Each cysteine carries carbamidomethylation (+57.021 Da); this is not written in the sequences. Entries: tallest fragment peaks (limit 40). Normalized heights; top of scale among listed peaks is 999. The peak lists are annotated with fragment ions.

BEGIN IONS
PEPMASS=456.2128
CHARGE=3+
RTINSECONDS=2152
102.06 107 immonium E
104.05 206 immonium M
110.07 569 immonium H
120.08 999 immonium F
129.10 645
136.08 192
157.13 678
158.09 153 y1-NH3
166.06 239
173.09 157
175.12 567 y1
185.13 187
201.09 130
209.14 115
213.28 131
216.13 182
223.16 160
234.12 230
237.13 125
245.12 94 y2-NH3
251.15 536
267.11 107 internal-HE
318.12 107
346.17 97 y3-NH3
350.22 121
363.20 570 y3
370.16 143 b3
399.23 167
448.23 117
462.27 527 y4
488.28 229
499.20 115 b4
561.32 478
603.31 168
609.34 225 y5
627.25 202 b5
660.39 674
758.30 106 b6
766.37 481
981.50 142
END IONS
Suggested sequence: TMHEQMFVTSR
Chance of being right: 0.99
Calculated mass: 1365.6169 Da
Precursor mass error: -0.3 ppm
Matched intensity: 43%
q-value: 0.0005

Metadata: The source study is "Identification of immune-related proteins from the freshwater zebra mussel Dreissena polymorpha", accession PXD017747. The sample was taken from Dreissena polymorpha. For digestion, trypsin was used. Acquisition was done on Q Exactive HF.